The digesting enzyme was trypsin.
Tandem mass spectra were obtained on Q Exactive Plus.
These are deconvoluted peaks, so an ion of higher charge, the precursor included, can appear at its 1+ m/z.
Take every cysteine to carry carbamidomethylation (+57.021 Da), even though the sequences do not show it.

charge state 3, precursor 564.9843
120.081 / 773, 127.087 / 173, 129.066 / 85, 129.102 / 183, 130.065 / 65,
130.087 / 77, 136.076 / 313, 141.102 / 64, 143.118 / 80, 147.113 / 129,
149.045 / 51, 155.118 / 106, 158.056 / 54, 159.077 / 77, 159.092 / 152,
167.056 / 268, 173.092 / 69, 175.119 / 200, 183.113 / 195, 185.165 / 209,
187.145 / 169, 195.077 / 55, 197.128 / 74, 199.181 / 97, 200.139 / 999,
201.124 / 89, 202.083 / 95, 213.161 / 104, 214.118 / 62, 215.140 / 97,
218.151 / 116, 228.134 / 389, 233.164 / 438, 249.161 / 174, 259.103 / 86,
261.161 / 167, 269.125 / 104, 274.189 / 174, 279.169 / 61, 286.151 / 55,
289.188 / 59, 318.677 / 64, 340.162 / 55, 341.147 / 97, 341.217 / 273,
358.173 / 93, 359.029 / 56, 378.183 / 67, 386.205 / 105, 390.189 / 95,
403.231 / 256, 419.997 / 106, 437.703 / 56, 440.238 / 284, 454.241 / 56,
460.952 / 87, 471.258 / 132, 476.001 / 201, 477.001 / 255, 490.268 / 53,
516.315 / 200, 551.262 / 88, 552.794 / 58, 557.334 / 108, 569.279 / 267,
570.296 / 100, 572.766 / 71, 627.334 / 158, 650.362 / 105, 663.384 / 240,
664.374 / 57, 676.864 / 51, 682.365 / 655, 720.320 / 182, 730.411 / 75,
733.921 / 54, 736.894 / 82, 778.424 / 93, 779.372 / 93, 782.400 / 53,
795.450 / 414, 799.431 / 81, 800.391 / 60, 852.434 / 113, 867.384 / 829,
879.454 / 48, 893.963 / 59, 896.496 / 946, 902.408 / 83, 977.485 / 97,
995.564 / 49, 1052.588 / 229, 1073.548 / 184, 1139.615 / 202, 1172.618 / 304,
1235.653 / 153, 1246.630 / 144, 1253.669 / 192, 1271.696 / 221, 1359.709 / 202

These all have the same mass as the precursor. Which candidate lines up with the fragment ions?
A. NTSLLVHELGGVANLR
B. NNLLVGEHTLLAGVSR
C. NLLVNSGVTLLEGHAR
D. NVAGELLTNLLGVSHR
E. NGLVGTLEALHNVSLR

Option C: NLLVNSGVTLLEGHAR. Matched b and y ions: 1 for A, 2 for B, 14 for C, 2 for D and 1 for E.

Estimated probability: 99%
Fragment matches:
175.119,y1
200.139,a2
228.134,b2
259.103,internal NSG
341.217,b3
358.173,internal VNSG
440.238,y4
551.262,y5-H2O
569.279,y5
627.334,y12^2
676.864,y13^2
682.365,y6
778.424,y7-NH3
795.450,y7
896.496,y8
995.564,y9
1052.588,y10
1139.615,y11
1235.653,y12-H2O
1253.669,y12